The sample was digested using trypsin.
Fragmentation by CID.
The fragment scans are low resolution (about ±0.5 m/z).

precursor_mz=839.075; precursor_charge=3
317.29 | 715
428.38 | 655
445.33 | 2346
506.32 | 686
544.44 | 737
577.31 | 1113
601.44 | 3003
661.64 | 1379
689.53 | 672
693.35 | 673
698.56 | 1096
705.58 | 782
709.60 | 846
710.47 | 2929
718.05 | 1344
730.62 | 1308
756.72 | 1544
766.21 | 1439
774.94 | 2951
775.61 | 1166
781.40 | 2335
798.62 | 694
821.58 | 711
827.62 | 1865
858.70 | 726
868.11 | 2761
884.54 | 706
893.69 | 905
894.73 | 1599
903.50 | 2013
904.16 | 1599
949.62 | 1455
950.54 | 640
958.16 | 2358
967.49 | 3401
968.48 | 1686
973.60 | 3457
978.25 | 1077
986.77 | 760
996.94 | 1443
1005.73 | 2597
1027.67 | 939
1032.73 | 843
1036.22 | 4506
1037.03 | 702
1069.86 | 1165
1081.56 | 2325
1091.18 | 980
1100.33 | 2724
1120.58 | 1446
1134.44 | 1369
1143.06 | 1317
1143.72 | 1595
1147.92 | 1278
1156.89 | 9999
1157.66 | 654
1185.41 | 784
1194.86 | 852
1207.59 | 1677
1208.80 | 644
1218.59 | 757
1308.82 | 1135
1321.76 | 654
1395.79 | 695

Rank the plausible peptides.
VMFQGFAWNLNSFDQEGVQLGK (high, 99%)

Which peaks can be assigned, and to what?
y3	317.29
y4	445.33
y5	544.44
y6	601.44
y9	973.60
y10	1120.58
y11	1207.59
y12	1321.76
y12^2+	661.64
y13^2+	718.05
y14^2+	774.94
y15^2+	868.11
y16^2+	903.50
y18^2+	1005.73
y19^2+	1069.86
y20^2+	1143.06
b4	506.32
b6	710.47
b7	781.40
b8	967.49
b9	1081.56
b11	1308.82
b12	1395.79
b12^2+	698.56
b15^2+	893.69
b16^2+	958.16
b17^2+	986.77
b18^2+	1036.22
b19^2+	1100.33
b20^2+	1156.89
y4-NH3	428.38
y16-H2O^2+	894.73
b6-NH3	693.35
b12-H2O^2+	689.53
b15-H2O^2+	884.54
b19-H2O^2+	1091.18
b8 13C	968.48

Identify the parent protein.
Glucose-6-phosphate isomerase (pgi, A0A1M5WR47, Butyrivibrio fibrisolvens), residues 482 to 503.